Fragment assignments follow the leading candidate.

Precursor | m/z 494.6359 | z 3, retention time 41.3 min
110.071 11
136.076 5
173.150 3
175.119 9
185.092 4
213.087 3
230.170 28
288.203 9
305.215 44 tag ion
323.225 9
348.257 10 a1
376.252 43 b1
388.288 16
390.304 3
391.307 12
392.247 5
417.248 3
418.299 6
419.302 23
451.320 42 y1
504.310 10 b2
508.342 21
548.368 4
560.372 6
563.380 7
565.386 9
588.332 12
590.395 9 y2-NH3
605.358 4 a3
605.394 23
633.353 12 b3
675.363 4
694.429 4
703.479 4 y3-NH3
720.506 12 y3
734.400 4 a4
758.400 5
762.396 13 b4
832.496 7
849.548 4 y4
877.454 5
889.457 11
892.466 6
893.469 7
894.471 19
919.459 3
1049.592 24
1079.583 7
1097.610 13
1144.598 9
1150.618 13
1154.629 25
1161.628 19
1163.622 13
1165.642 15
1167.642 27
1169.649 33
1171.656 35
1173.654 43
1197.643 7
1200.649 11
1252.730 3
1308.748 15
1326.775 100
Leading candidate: (tmtpro)-AQEELRK(tmtpro), possible, 50%; alternatively (tmtpro)-AQEEIRK(tmtpro), possible, 50%
I/L variants: identical fragment masses.

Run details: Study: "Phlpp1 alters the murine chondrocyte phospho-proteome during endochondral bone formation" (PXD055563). The sample was prepared from Mus musculus. Conditions of this sample: material: chondrocytes; extract: total protein (unenriched); fraction: 01. Digest: trypsin. Run on Orbitrap Fusion Lumos.